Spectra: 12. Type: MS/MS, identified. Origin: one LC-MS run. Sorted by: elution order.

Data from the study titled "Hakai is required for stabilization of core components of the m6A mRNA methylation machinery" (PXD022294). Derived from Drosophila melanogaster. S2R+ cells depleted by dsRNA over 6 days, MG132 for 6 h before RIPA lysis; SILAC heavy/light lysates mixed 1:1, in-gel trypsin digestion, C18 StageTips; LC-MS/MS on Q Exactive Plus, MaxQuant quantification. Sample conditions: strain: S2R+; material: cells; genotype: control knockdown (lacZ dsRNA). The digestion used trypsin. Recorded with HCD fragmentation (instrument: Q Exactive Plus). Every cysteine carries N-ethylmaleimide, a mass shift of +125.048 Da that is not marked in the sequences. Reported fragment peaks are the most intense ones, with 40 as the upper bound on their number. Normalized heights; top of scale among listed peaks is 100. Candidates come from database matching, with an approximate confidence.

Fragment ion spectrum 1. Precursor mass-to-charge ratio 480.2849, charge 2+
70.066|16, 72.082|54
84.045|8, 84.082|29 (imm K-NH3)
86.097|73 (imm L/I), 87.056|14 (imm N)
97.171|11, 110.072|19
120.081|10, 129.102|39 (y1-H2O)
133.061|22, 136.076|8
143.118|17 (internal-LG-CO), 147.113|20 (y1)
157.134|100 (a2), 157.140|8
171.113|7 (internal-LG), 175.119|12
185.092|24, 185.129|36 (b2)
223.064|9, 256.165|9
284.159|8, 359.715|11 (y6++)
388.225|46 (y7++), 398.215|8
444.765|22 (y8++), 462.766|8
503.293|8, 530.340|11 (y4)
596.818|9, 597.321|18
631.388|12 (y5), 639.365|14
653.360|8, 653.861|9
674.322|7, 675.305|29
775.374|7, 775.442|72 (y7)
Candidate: ALGSTLNRK [high, 99%]
Calculated monoisotopic mass: 958.5560 Da
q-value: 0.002
Protein's organism: Drosophila melanogaster

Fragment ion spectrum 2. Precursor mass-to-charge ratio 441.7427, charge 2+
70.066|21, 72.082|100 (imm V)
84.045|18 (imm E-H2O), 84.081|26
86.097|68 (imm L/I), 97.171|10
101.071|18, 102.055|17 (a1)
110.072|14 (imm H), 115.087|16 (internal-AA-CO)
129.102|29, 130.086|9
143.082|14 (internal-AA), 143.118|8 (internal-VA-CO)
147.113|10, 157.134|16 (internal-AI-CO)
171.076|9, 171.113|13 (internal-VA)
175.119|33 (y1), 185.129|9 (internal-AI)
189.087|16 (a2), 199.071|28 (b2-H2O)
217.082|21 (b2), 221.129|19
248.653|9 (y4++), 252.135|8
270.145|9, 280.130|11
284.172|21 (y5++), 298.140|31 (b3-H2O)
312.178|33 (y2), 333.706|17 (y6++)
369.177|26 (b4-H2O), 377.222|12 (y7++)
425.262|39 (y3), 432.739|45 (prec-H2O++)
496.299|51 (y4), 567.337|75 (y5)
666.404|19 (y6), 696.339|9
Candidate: ESVAAIHR [high, 99%]
Calculated monoisotopic mass: 881.4719 Da
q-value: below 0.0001
Protein's organism: Drosophila melanogaster

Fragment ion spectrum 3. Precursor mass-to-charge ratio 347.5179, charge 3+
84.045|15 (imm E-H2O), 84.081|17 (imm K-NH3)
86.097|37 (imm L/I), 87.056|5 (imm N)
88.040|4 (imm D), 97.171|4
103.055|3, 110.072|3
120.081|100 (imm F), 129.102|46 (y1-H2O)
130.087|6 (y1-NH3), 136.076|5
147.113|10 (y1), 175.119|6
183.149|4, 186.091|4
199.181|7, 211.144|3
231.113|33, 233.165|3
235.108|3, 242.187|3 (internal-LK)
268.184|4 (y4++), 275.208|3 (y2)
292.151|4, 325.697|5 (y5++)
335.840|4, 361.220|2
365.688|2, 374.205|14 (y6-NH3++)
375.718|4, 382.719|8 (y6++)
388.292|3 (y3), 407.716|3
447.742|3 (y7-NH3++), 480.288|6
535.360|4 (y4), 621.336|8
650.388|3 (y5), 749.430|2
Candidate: EFNDFLKK [high, 99%]
Calculated monoisotopic mass: 1039.5338 Da
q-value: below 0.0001
Protein's organism: Drosophila melanogaster

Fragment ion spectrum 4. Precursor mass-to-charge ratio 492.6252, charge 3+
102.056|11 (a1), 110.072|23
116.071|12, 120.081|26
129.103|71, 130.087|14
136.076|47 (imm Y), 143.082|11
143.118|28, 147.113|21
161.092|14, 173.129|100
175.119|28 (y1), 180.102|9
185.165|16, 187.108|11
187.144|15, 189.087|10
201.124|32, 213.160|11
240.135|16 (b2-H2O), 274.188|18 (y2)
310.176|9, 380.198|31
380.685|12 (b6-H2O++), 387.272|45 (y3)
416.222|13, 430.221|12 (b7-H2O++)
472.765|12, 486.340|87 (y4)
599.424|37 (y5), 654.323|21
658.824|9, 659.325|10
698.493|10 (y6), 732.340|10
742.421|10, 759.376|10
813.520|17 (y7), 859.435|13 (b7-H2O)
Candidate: EKNYKDVIVLVR [high, 99%]
Calculated monoisotopic mass: 1474.8508 Da
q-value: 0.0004
Protein's organism: Drosophila melanogaster

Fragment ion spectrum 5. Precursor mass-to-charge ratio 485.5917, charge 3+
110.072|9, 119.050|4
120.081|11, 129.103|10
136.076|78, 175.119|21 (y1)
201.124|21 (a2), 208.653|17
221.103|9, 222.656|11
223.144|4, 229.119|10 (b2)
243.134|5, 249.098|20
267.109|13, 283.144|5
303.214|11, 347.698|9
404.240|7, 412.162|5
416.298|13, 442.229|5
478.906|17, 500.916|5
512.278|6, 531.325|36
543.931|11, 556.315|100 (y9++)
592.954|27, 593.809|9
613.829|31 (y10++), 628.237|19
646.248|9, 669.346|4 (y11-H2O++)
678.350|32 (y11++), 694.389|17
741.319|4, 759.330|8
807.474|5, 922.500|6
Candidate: VEDPNVRDIIER [fairly high, 90%]
Calculated monoisotopic mass: 1453.7525 Da
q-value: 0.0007
Protein's organism: Drosophila melanogaster

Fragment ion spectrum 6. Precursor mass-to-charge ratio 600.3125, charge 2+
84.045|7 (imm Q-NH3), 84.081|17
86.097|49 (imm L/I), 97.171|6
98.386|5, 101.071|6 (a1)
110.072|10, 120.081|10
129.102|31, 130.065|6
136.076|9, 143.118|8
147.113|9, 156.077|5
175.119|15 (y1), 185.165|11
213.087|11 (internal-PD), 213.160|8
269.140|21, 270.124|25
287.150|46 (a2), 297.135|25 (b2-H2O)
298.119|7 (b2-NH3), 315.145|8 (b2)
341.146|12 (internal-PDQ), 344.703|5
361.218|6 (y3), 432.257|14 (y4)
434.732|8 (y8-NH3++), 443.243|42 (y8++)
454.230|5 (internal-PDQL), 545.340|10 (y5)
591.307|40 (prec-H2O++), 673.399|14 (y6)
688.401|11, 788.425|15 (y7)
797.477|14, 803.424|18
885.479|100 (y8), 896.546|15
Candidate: QWPDQLASVR [high, 99%]
Calculated monoisotopic mass: 1198.6095 Da
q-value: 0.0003
Protein's organism: Drosophila melanogaster

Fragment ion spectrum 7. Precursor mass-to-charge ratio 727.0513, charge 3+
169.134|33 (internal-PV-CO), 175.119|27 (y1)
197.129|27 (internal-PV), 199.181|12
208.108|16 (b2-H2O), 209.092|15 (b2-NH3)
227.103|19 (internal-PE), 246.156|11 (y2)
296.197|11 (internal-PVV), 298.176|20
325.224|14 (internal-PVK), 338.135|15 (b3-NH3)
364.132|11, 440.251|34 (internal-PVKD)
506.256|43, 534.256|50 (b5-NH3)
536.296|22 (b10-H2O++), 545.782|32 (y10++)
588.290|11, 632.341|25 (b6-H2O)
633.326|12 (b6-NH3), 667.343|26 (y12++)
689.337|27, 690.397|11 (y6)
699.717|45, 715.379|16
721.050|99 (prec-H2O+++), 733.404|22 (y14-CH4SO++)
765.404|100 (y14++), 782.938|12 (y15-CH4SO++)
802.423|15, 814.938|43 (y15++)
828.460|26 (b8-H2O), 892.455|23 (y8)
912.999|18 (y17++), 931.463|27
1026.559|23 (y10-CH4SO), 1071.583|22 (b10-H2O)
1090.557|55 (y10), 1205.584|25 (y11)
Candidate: QPEPVVPVKDPTSDM[+15.9949]ALLAR [high, 99%]
Calculated monoisotopic mass: 2178.1355 Da
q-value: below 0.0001
Protein's organism: Drosophila melanogaster

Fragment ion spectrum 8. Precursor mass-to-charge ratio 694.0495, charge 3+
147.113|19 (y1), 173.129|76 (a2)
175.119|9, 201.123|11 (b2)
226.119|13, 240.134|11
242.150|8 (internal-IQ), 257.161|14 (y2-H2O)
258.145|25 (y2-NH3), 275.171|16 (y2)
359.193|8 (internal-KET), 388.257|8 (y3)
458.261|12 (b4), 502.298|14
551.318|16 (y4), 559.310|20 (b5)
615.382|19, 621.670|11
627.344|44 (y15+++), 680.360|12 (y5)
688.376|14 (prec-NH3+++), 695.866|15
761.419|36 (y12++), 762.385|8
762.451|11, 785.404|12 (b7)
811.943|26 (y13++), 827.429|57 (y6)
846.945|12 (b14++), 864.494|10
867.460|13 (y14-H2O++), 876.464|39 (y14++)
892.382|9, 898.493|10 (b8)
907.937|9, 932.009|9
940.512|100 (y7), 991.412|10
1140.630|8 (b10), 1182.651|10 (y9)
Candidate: SIKETPELNKIFEYIQK [high, 99%]
Calculated monoisotopic mass: 2079.1252 Da
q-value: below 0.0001
Protein's organism: Drosophila melanogaster

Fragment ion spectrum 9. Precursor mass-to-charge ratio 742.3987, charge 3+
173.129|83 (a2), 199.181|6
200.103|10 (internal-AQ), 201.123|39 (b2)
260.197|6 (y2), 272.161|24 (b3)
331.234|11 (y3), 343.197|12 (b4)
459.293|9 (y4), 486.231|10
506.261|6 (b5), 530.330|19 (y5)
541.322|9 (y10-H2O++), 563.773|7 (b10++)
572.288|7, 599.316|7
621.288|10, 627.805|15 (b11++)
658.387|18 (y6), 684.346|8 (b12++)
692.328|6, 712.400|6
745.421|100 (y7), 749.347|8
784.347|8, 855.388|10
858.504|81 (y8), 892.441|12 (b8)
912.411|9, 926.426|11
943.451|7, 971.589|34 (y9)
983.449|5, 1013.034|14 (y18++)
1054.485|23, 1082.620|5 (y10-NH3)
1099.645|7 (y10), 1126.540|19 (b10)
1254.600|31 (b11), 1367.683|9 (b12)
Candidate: SIAAYKEEYAQLISQAQAIK [high, 99%]
Calculated monoisotopic mass: 2224.1739 Da
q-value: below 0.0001
Protein's organism: Drosophila melanogaster

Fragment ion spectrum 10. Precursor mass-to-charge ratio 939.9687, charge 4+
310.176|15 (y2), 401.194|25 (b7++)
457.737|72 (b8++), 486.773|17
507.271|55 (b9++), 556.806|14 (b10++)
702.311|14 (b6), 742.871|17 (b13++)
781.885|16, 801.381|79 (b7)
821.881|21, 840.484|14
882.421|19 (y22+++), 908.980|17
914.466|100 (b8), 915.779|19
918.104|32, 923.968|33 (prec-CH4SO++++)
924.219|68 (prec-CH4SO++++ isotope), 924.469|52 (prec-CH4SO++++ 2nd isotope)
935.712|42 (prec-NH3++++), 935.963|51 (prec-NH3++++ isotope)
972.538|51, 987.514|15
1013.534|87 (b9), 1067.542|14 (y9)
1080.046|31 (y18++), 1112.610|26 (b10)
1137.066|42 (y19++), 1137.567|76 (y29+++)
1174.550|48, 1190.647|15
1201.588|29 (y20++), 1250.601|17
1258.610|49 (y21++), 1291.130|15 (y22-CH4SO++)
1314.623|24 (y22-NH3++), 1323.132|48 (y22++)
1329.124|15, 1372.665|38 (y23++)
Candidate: M[+15.9949]AKPEEVLVVENENGEVVREFM[+15.9949]KDTNSINLYK [fairly high, 90%]
Calculated monoisotopic mass: 3755.8386 Da
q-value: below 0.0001
Protein's organism: Drosophila melanogaster

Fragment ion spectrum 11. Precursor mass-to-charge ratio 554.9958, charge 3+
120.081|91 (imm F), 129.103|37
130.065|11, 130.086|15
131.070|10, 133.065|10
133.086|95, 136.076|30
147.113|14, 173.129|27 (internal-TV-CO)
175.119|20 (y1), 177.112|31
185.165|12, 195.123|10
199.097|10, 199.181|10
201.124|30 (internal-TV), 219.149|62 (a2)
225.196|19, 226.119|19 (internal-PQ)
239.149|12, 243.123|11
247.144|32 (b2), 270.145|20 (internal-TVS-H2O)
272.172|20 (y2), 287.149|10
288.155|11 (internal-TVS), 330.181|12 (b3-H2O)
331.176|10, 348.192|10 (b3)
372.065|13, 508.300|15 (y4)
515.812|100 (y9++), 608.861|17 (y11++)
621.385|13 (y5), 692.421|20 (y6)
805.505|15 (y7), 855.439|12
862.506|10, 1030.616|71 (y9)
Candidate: VFTVSVPQLALHVPR [high, 99%]
Calculated monoisotopic mass: 1661.9617 Da
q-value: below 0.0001
Protein's organism: Drosophila melanogaster

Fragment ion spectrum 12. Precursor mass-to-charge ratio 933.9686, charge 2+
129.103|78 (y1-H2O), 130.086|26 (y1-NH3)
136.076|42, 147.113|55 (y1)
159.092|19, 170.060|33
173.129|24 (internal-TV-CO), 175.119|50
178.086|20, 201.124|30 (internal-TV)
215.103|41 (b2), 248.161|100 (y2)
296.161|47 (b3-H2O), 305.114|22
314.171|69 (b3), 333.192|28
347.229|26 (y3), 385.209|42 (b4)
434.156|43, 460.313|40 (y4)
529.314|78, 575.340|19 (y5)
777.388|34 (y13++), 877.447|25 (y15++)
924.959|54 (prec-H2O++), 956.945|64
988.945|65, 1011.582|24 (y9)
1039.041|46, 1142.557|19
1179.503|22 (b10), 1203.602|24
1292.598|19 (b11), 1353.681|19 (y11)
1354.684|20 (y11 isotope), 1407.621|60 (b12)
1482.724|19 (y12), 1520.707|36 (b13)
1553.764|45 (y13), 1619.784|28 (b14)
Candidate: [+42.0106]-ATVAECNHSVLDLVTK [high, 99%]
Calculated monoisotopic mass: 1865.9193 Da
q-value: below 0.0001
Protein's organism: Drosophila melanogaster